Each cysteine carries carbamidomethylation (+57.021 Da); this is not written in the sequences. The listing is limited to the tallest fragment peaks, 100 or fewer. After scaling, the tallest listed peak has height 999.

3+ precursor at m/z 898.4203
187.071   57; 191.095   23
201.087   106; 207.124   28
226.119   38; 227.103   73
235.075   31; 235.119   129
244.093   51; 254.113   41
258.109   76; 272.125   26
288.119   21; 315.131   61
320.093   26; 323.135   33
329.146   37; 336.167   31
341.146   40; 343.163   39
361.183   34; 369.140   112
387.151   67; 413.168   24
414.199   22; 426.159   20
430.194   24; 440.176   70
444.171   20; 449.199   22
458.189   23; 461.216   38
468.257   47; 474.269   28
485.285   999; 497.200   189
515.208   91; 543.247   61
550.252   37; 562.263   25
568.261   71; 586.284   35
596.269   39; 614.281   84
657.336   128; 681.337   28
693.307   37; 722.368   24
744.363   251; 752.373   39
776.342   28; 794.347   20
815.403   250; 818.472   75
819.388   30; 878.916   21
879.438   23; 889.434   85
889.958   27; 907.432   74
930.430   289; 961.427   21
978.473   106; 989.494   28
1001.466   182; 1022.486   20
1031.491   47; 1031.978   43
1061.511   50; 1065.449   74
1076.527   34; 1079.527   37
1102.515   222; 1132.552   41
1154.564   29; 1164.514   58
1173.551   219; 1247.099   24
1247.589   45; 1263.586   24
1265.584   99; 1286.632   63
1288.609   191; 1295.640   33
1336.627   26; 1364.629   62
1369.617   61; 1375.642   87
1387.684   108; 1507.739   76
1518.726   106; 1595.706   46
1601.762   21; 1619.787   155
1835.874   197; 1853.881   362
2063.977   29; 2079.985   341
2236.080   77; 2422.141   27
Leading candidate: EAADAGVPEPHTMTLATADASGDPNVR (near certain)
Modifications: none
Matched intensity: 73%
Backbone bonds with an ion: 20 of 26
Source protein: Pyridoxine/pyridoxamine 5'-phosphate oxidase (pdxH2, A0ABY3Z3U2)
Precursor neutral mass: 2692.239 Da
Labelled peaks:
485.285,y4
1853.881,y18
2079.985,y20
930.430,y9
744.363,y7
815.403,y8
1102.515,y11
1173.551,y12
1835.874,y18-H2O
497.200,b6-H2O
1001.466,y10
1619.787,y16
235.119,internal PH
657.336,y6
369.140,b4-H2O
1387.684,y14
1518.726,y15
201.087,b2
515.208,b6
614.281,b7
2236.080,y22
258.109,internal AAD
227.103,internal PE
440.176,b5-H2O
387.151,b4
1286.632,y13
543.247,y11-NH3++
315.131,internal ADAG
187.071,internal AD
244.093,internal DAG
468.257,y4-NH3
1031.491,y20-H2O++
1031.978,y20-NH3++
254.113,b3-H2O
596.269,b7-H2O
343.163,internal DAGV
461.216,internal PEPH
329.146,internal AADA
693.307,internal PEPHTM
586.284,a7
336.167,internal PHT
207.124,internal PH-CO
681.337,internal PHTMTL
2422.141,y24
272.125,b3
562.263,internal PEPHT
1247.099,y25++
430.194,a5
458.189,b5
878.916,y17++
1601.762,y16-H2O
288.119,internal TAD

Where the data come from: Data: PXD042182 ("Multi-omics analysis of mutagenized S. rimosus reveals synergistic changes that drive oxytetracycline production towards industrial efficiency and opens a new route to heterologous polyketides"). Derived from Streptomyces rimosus subsp. rimosus. Recorded for this sample: material: cells. Enzymatic digestion was performed using trypsin. Instrument for these spectra: Q Exactive HF. These are deconvoluted peaks, so an ion of higher charge, the precursor included, can appear at its 1+ m/z.